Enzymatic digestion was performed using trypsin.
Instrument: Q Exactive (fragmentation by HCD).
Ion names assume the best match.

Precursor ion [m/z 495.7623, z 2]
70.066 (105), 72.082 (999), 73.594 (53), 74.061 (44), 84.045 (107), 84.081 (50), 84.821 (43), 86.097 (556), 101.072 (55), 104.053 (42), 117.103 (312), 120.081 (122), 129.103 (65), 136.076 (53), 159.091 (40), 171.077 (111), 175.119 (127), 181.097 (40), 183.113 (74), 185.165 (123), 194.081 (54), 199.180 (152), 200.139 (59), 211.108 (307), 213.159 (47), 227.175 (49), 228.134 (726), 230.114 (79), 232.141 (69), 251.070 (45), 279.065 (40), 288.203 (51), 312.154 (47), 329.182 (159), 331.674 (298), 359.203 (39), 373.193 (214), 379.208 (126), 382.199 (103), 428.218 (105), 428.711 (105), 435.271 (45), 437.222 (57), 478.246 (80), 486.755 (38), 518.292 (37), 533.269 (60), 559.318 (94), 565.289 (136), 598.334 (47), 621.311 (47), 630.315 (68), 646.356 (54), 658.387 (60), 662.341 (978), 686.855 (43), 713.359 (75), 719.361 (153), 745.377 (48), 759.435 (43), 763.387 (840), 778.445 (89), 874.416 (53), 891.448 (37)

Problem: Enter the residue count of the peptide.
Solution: Residues: 8.

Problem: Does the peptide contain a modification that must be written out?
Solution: No modification to report.

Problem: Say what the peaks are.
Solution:
70.066  Imm-P
72.082  Imm-V
74.061  Imm-T
84.045  Imm-Q-NH3
101.072  Imm-Q
120.081  Imm-F
159.091  Imm-W
175.119  y1
200.139  a2
211.108  b2-NH3
228.134  b2
230.114  int. QT
232.141  y2
312.154  b3-NH3
329.182  b3
331.674  y5²⁺
373.193  y6-H2O²⁺
379.208  y3
382.199  y6²⁺
437.222  y7-H2O²⁺
486.755  precursor-H2O²⁺
565.289  y4
662.341  y5
745.377  y6-H2O
763.387  y6
874.416  y7-NH3
891.448  y7

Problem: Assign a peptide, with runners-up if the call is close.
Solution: VQTPWFGR
Reliability: 99%